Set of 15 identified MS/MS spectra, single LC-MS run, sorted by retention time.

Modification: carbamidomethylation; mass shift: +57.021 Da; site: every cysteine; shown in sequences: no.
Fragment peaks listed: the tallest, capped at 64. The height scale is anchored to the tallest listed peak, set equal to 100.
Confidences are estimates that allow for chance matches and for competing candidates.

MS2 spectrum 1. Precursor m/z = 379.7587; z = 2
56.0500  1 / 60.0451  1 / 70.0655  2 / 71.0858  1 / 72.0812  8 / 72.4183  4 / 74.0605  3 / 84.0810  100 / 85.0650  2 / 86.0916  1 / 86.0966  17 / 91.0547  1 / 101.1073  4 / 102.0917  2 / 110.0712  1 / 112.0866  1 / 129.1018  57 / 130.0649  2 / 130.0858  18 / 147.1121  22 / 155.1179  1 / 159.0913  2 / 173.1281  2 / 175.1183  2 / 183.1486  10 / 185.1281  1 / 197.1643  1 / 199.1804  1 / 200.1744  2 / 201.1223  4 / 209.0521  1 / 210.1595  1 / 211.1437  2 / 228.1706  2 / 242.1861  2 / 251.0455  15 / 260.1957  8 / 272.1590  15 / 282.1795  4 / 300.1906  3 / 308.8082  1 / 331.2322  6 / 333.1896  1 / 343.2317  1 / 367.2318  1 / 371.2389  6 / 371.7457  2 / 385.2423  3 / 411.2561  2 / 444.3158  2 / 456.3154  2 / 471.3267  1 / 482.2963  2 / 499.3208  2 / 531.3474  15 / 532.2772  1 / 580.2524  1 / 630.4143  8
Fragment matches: y1 +K (147.11); y2 +L (260.20); y3 +A (331.23); y4 +L (444.32); y5 +S (531.35); y6 +V (630.41); b2 +KV (228.17); b5 +SLA (499.32); y1-H2O (129.10); y1-NH3 (130.09); y2-H2O (242.19); b2-H2O (210.16); b2-NH3 (211.14); b4-NH3 (411.26); b5-NH3 (482.30); a1 (101.11); a2 (200.17); a5 (471.33); internal SLA (272.16); internal VSL-H2O (282.18); internal VSL (300.19); internal SLAL (385.24); imm. S (60.05); imm. V (72.08); imm. K-NH3 (84.08); imm. L/I (86.10)
What it could be:
1. KVSLALK - 99%
Mods: none | Chemical formula: C35H67N9O9 | Calculated mass: 757.5062 Da | Backbone bonds with an ion: 6 of 6

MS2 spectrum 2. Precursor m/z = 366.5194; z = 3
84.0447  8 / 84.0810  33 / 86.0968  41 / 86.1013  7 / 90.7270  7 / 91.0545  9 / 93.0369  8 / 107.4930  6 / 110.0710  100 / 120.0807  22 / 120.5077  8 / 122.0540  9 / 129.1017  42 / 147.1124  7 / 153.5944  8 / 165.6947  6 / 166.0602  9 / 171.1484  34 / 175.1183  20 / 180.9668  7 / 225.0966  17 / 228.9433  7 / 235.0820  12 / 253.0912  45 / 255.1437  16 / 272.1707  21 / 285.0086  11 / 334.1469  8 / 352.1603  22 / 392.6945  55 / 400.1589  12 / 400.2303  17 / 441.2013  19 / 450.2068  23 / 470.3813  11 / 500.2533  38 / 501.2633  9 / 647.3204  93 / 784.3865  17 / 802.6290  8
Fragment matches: y1 +R (175.12); y2 +P (272.17); y4 +NN (500.25); y5 +F (647.32); y6 +H (784.39); y6++ (392.69); y7++ +D (450.21); y2-NH3 (255.14); y7-H2O++ (441.20); a2 (171.15); internal DH-CO (225.10); internal DH (253.09); internal VDH (352.16); internal DHF (400.16); imm. H (110.07); imm. F (120.08)
What it could be:
1. VVDHFNNPR - 99%
Mods: none | Chemical formula: C48H72N16O14 | Calculated mass: 1096.5414 Da | Backbone bonds with an ion: 6 of 8

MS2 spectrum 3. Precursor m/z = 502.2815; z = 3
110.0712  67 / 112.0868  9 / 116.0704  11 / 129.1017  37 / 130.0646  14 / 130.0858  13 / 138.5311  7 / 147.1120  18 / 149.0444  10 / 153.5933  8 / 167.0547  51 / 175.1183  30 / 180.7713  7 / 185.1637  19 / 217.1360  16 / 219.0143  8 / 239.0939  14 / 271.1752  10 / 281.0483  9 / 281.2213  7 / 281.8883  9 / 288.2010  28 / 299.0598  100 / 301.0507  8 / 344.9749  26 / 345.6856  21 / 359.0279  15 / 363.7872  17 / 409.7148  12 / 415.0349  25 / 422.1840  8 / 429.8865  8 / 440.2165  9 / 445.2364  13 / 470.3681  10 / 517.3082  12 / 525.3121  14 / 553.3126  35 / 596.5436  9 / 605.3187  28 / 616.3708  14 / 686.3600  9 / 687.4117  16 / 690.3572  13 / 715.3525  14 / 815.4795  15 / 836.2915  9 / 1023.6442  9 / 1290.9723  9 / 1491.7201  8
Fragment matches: y1 +R (175.12); y5 (517.31); y6 +V (616.37); y7 +A (687.41); y8 +Q (815.48); b4 (440.22); b5 +L (553.31); b6 +H (690.36); b6++ (345.69); b7++ +Q (409.71); b8++ +A (445.24); a5 (525.31); imm. H (110.07); imm. R-NH3 (112.09)
What it could be:
1. RGEPLHQAVVTAAR - 99%
Mods: none | Chemical formula: C64H109N23O19 | Calculated mass: 1503.8270 Da | Backbone bonds with an ion: 7 of 13

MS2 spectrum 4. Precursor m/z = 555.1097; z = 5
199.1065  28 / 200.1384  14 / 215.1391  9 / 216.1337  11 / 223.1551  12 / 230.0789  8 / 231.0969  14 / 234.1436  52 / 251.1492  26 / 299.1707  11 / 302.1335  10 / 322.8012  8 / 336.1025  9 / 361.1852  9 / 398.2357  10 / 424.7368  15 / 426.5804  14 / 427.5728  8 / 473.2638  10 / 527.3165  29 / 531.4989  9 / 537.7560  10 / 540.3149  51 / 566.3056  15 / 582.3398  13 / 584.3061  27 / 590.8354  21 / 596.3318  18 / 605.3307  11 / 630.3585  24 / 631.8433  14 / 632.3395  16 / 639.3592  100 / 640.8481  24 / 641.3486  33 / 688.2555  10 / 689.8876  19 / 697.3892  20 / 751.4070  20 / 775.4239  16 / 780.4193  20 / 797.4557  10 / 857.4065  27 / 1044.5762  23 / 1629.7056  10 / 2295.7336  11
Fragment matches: y2 +SK (234.14); y5 +PPV (527.32); y10++ (540.31); y11++ +T (590.84); y12++ +P (639.36); y12+++ (426.58); y13++ +T (689.89); b2 +TP (199.11); b4 +AK (398.24); b6 +GE (584.31); b8 +PV (780.42); b12++ (605.33); b13++ +A (640.85); b13+++ (427.57); b14++ +L (697.39); y2-H2O (216.13); y12-H2O++ (630.36); b12-H2O++ (596.33); b13-H2O++ (631.84); b13-NH3++ (632.34); internal AK (200.14); internal LT (215.14); internal TE (231.10); internal TEA (302.13); b13++ isotope (641.35)
What it could be:
1. TPAKGEPVKTEAALTPTPRPTTPPVSK - 90%
Mods: none | Chemical formula: C123H207N33O39 | Calculated mass: 2770.5229 Da | Backbone bonds with an ion: 12 of 26

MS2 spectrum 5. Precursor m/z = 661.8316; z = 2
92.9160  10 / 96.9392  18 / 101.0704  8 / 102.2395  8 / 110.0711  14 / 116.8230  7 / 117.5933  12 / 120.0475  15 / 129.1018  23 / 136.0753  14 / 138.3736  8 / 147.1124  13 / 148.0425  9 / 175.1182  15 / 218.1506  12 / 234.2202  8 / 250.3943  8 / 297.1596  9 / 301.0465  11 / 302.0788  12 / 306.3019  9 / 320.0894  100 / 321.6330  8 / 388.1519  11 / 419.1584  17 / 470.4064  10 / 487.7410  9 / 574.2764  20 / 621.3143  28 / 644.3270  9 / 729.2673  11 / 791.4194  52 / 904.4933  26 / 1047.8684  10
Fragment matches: y1 +K (147.11); y2 +A (218.15); y7 (621.31); y9 +GL (791.42); y10 +I (904.49); b3 +DGM[Oxidation] (320.09); b4 +V (419.16); y1-H2O (129.10); b3-H2O (302.08)
What it could be:
1. DGM[Oxidation]VIGLGTGSTAK - 90%
Mods: oxidation on M3 | Chemical formula: C54H95N15O21S | Calculated mass: 1321.6548 Da | Backbone bonds with an ion: 6 of 13

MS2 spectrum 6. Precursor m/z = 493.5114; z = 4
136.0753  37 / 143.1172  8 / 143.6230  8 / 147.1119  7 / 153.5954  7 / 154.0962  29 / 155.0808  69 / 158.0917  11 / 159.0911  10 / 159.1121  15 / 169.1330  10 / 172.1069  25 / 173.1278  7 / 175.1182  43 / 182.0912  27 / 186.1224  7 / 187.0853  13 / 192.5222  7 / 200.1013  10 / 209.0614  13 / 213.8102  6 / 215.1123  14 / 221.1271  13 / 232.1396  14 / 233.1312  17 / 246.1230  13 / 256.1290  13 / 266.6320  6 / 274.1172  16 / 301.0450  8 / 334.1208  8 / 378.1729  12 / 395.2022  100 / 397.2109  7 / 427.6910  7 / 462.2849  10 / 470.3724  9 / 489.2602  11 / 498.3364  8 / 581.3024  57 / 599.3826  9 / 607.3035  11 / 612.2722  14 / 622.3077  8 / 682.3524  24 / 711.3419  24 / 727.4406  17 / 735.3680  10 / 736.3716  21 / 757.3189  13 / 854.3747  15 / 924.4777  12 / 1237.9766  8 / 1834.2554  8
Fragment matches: y1 +R (175.12); y2 +G (232.14); y3 +Y (395.20); y5 +SV (581.30); y6 +T (682.35); y8 +EI (924.48); b2 +QA (200.10); y1-NH3 (158.09); y2-NH3 (215.11); y3-NH3 (378.17); b2-H2O (182.09); a2 (172.11); internal PG (155.08); internal PGT (256.13); imm. Y (136.08)
What it could be:
1. QAPGTVEHKVEITSVYGR - 90%
Mods: none | Chemical formula: C86H139N25O28 | Calculated mass: 1970.0221 Da | Backbone bonds with an ion: 7 of 17

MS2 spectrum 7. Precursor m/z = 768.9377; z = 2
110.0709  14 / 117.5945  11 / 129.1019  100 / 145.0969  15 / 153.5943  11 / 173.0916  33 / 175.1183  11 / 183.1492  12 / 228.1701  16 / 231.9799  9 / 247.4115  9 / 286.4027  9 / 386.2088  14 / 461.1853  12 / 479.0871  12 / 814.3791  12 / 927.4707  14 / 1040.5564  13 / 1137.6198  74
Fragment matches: y1 +R (175.12); y3 +NP (386.21); y8 (927.47); y9 +I (1040.56); y10 +P (1137.62); b2 +TA (173.09); a2 (145.10)
What it could be:
1. TAVKPILLAEDNPR - 90%
Mods: none | Chemical formula: C68H117N19O21 | Calculated mass: 1535.8671 Da | Backbone bonds with an ion: 6 of 13

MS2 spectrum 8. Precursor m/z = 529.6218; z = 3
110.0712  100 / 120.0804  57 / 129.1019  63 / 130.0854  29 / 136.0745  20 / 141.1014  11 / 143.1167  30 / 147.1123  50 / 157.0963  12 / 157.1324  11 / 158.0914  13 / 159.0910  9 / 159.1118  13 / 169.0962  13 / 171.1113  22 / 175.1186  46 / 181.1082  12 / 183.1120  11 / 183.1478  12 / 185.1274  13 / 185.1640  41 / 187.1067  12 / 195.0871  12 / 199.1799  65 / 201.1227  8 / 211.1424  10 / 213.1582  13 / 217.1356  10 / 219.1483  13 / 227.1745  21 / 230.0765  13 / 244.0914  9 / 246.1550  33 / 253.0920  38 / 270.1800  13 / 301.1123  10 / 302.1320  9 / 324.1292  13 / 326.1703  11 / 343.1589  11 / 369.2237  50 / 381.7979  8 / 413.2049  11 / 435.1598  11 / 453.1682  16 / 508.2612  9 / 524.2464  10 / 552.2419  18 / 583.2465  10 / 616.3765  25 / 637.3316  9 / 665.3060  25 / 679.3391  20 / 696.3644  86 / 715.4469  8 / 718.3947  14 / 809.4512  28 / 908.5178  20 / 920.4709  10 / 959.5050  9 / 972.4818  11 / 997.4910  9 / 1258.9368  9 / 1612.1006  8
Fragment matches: y1 +R (175.12); y3 +PP (369.22); y6 +PTE (696.36); y7 +L (809.45); y8 +V (908.52); b2 +LL (227.17); b6 (679.34); y1-NH3 (158.09); a2 (199.18); internal EGH (324.13); internal EEGH (453.17); imm. H (110.07)
What it could be:
1. LLEEGHVLPTEPPR - 90%
Mods: none | Chemical formula: C71H115N19O22 | Calculated mass: 1585.8464 Da | Backbone bonds with an ion: 6 of 13

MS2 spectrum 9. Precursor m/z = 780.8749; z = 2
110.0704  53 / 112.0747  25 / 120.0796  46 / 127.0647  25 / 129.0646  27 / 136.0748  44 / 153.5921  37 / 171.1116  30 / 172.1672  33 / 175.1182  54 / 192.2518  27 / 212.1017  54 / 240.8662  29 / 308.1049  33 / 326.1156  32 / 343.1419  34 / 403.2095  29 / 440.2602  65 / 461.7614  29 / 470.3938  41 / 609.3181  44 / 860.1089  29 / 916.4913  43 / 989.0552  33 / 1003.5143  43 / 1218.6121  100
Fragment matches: y4 (440.26); y8 (916.49); y9 +S (1003.51); y11 +SQ (1218.61); b2 +NP (212.10); b3 +M (343.14); b3-NH3 (326.12); imm. Y (136.07)
What it could be:
1. NPMSQSYEALPRPA - 90%
Mods: none | Chemical formula: C67H105N19O22S | Calculated mass: 1559.7402 Da | Backbone bonds with an ion: 5 of 13

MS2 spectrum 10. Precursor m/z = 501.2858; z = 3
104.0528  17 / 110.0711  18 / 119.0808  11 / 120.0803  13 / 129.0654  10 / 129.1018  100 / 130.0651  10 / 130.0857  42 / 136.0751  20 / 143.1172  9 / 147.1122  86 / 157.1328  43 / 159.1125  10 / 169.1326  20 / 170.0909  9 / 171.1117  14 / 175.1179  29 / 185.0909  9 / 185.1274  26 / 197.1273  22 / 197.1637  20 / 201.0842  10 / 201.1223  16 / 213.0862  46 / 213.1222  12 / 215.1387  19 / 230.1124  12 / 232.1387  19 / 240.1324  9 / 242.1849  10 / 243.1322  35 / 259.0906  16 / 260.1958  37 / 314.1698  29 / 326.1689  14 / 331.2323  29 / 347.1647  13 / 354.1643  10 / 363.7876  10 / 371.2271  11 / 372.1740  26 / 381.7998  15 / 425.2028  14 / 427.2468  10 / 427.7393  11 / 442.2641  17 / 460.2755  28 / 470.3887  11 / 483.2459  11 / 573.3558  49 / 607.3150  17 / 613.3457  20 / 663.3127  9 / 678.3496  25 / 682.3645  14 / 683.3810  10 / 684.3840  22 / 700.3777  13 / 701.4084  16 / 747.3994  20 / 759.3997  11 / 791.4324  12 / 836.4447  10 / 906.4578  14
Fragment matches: y1 +K (147.11); y2 +L (260.20); y3 +A (331.23); y4 +E (460.28); y5 +L (573.36); y6 +Q (701.41); b2 +KI (242.18); b3 +E (371.23); b5 +EL (613.35); b6 +S (700.38); y1-H2O (129.10); y1-NH3 (130.09); y4-H2O (442.26); y6-NH3 (684.38); b4-NH3 (483.25); b6-H2O (682.36); internal LEA (314.17); internal IEE-H2O (354.16); internal IEE (372.17)
What it could be:
1. KIEELSTQLEALK - 99%
Mods: none | Chemical formula: C66H116N16O23 | Calculated mass: 1500.8399 Da | Backbone bonds with an ion: 10 of 12

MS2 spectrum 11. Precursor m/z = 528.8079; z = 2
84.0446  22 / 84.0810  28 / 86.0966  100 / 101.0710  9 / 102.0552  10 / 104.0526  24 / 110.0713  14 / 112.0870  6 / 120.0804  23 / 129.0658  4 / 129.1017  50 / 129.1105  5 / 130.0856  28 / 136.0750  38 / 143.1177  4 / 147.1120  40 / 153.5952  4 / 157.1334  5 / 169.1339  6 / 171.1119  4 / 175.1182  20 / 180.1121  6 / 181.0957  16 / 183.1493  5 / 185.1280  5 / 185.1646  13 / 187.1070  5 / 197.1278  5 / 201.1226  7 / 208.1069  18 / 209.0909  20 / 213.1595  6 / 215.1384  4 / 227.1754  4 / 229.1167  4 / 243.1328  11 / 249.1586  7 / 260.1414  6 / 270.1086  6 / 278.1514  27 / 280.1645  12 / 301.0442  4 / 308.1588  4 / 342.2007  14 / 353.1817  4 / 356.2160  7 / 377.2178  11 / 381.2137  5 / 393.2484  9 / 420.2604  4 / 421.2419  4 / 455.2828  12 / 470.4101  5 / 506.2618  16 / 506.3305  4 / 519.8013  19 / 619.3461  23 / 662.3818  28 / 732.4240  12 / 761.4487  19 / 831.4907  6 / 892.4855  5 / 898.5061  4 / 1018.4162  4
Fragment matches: y1 +K (147.11); y2 +M (278.15); y3 +V (377.22); y4 +E (506.26); y5 +L (619.35); y6 +L (732.42); y7 +V (831.49); y1-H2O (129.10); y1-NH3 (130.09); y2-H2O (260.14); b2-H2O (208.11); b2-NH3 (209.09); b3-NH3 (308.16); b4-H2O (420.26); b4-NH3 (421.24); b6-H2O (662.38); b7-H2O (761.45); b8-H2O (892.49); a1 (101.07); precursor-H2O++ (519.80); internal PV-CO (169.13); internal VL-CO (185.16); internal PV (197.13); internal EV-CO (201.12); internal VL (213.16); internal LE-CO (215.14); internal LL (227.18); internal EV (229.12); internal LE (243.13); internal LEV (342.20); internal LLE (356.22); internal VLLE (455.28); imm. E-H2O (84.04); imm. K-NH3 (84.08); imm. L/I (86.10); imm. E (102.06); imm. M (104.05)
What it could be:
1. QPVLLEVMK - 99%
Mods: none | Chemical formula: C48H85N11O13S | Calculated mass: 1055.6049 Da | Backbone bonds with an ion: 7 of 8

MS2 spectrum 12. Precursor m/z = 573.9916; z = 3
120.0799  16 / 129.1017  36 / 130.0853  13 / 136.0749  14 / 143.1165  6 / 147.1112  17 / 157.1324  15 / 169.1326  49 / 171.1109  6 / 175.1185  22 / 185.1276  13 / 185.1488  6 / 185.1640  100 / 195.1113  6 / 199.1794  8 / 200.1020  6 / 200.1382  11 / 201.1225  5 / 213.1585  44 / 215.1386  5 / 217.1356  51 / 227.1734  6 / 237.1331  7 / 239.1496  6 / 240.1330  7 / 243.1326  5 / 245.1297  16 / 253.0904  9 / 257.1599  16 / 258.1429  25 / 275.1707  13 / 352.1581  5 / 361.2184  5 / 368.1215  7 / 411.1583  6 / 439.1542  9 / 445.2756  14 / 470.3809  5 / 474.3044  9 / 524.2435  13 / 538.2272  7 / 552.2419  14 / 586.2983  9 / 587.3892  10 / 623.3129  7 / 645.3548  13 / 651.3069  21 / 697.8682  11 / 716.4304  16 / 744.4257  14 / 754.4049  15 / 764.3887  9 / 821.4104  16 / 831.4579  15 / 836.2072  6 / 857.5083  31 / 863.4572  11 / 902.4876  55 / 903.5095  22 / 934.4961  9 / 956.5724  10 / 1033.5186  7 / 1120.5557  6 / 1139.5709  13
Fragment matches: y1 +K (147.11); y2 +Q (275.17); y4 +GI (445.28); y6 +AE (645.35); y7 +V (744.43); y8 +L (857.51); y9 +V (956.57); y13++ (697.87); y14++ +L (754.40); b2 +VL (213.16); b7 (764.39); b8 +V (863.46); y1-H2O (129.10); y1-NH3 (130.09); y2-H2O (257.16); y2-NH3 (258.14); a2 (185.16); internal DHV (352.16); internal DDH (368.12); internal ADDH (439.15)
What it could be:
1. VLLADDHVLVAEGIQK - 99%
Mods: none | Chemical formula: C77H130N20O24 | Calculated mass: 1718.9567 Da | Backbone bonds with an ion: 9 of 15
Likely co-fragmented peptide: LMADELLVSR (2+, m/z 573.81): y1 (175.12); b2 (245.13); y3 (361.22); y4 (474.30); y5 (587.39); y6 (716.43); y7 (831.46); y8 (902.49)

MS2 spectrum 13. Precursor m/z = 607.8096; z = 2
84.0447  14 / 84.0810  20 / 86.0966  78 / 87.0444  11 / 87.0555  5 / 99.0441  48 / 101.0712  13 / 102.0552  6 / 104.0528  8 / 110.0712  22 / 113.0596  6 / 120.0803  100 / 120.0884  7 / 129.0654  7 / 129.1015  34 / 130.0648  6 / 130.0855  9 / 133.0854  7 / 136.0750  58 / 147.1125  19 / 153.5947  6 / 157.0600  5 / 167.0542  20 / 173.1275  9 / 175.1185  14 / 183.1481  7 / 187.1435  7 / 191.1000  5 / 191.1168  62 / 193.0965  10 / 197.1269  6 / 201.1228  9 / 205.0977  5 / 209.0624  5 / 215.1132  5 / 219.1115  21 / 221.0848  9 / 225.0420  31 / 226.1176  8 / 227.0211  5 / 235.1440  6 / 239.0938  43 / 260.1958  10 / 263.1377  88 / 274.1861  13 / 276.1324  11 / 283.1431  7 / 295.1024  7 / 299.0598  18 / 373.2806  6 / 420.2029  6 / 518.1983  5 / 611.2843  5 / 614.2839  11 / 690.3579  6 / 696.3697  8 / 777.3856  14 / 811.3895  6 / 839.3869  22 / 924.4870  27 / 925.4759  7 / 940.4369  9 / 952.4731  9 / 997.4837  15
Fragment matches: y2 +PF (263.14); b5 (614.28); b7 +PQ (839.39); b7++ (420.20); b8 +L (952.47); a2 (201.12); a8 (924.49); imm. Q-NH3 (84.04); imm. L/I (86.10); imm. N (87.06); imm. Q (101.07); imm. F (120.08)
What it could be:
1. LDNRDPQLPF - 90%
Mods: none | Chemical formula: C54H83N15O17 | Calculated mass: 1213.6091 Da | Backbone bonds with an ion: 3 of 9

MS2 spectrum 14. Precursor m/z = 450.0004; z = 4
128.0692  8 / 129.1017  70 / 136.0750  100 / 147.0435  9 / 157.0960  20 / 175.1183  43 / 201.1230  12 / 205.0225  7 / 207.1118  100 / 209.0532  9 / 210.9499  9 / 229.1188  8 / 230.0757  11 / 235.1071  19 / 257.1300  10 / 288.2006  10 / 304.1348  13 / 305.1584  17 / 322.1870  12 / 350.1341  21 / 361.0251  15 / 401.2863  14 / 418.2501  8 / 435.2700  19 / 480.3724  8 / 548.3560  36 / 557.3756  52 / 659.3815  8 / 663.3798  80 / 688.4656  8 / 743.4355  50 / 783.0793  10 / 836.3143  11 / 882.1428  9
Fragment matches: y1 +R (175.12); y2 +L (288.20); y3 +L (401.29); y5 +GV (557.38)
What it could be:
1. KVLDEGQAGDNIGVLLR - 90%
Mods: none | Chemical formula: C77H133N23O26 | Calculated mass: 1795.9792 Da | Backbone bonds with an ion: 4 of 16
Likely co-fragmented peptide: AYDLLFR (2+, m/z 449.24): b2 (235.11); y2 (322.19); b3 (350.13); y3 (435.27); y4 (548.36); y5 (663.38)

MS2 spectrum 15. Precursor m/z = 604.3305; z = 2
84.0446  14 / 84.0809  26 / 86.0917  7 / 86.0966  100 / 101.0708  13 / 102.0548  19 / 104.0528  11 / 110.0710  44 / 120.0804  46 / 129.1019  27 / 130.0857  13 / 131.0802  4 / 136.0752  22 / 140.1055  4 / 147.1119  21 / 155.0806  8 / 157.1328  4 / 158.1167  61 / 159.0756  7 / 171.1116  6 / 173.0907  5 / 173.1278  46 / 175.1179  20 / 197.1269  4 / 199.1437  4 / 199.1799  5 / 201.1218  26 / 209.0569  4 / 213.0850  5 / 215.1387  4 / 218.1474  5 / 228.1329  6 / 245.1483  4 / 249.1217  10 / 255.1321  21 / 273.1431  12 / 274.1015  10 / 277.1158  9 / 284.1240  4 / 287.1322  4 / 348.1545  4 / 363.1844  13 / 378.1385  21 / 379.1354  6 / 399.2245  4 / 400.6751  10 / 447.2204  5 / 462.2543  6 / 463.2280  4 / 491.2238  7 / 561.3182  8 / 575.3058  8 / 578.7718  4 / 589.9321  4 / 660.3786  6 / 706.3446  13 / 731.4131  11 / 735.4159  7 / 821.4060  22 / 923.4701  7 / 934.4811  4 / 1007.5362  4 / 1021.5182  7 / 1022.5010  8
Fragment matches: y1 +K (147.11); y3 +TD (363.18); y4 +V (462.25); y5 +V (561.32); y9 (1007.54); b2 +SL (201.12); y1-H2O (129.10); y1-NH3 (130.09); a2 (173.13); internal FEA (348.15); internal FEAV (447.22); imm. E-H2O (84.04); imm. K-NH3 (84.08); imm. L/I (86.10); imm. E (102.05); imm. F (120.08)
What it could be:
1. SLFEAVVVTDK - 99%
Mods: none | Chemical formula: C55H90N12O18 | Calculated mass: 1206.6496 Da | Backbone bonds with an ion: 5 of 10

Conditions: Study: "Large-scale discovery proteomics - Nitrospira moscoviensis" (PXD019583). Organism: Nitrospira moscoviensis. Experimental condition: run type: fraction series; strain: M-1; genome: NZ_CP011801.1; material: cells; medium: NOB mineral salts medium with nitrite; setting: membrane bioreactor, steady state; extract: soluble protein fraction, high pH reversed-phase fractionated; fraction: high pH fraction 4. Proteins were proteolysed with trypsin. The spectra were recorded on Q Exactive.